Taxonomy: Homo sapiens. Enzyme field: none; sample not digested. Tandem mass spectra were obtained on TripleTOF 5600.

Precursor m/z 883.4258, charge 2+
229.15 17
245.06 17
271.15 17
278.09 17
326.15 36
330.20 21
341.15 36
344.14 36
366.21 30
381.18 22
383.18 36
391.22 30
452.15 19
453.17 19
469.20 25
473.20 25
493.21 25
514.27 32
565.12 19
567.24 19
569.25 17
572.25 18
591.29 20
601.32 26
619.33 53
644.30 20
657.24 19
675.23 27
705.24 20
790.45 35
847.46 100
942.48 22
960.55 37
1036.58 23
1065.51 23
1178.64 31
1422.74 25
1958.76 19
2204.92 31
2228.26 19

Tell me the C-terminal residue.
Leucine or isoleucine (L/I).

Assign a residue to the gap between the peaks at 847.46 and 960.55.
Gap 113.09: leucine or isoleucine (L/I), residue mass 113.08.

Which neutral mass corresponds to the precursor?
First m/z − 1.00728, then × 2: 1764.837 Da.

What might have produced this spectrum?
1. DDLEDSMIGPEVVHPL	confident, 99%

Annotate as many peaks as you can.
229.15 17 y2
245.06 17 n/a
271.15 17 n/a
278.09 17 n/a
326.15 36 n/a
330.20 21 n/a
341.15 36 n/a
344.14 36 b3
366.21 30 y3
381.18 22 n/a
383.18 36 n/a
391.22 30 n/a
452.15 19 n/a
453.17 19 n/a
469.20 25 n/a
473.20 25 b4
493.21 25 n/a
514.27 32 n/a
565.12 19 n/a
567.24 19 n/a
569.25 17 n/a
572.25 18 n/a
591.29 20 n/a
601.32 26 n/a
619.33 53 n/a
644.30 20 n/a
657.24 19 b6-H2O
675.23 27 b6
705.24 20 n/a
790.45 35 y7
847.46 100 y8
942.48 22 n/a
960.55 37 y9
1036.58 23 n/a
1065.51 23 n/a
1178.64 31 y11
1422.74 25 y13
1958.76 19 n/a
2204.92 31 n/a
2228.26 19 n/a

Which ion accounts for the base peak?
m/z 847.46 is identified as y8, representing the last 8 residues (GPEVVHPL), charge 1+.